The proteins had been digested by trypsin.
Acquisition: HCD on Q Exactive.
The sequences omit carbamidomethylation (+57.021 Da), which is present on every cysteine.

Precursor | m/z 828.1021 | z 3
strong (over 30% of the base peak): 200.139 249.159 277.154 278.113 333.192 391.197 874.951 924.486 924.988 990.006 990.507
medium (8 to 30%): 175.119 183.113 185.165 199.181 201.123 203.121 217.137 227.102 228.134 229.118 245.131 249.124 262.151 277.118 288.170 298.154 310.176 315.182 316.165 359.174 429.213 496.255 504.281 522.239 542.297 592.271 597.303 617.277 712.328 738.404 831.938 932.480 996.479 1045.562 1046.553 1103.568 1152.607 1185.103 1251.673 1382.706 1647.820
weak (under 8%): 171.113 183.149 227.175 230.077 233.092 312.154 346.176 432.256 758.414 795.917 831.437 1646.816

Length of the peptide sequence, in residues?
It contains 21 residues.

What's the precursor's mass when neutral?
From (m/z − 1.00728) × 3 we get 2481.284 Da.

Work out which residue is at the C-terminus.
It is lysine (K).

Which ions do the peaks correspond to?
333.19,y2 +WK
496.26,y3 +Y
597.30,y4 +T
712.33,y5 +D
996.48,y8 +NGI
738.40,y12++
795.92,y13++ +D
831.44,y14++ +A
874.95,y15++ +S
924.49,y16++ +V
990.01,y17++ +M
1046.55,y18++ +L
1103.57,y19++ +N
1185.10,y20++ +Y
277.15,b2 +IY
391.20,b3 +N
504.28,b4 +L
315.18,y2-H2O
316.17,y2-NH3
249.16,a2
171.11,internal GI
199.18,internal LI-CO
200.14,internal NL-CO
201.12,internal ID-CO
217.14,internal LM-CO
227.18,internal LI
228.13,internal NL
229.12,internal ID
245.13,internal LM
278.11,internal YN
359.17,internal NLM
522.24,internal YNLM
831.94,y14++ 13C
924.99,y16++ 13C
990.51,y17++ 13C

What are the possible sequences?
IYNLMVSADRPLINGIDTYWK (99%)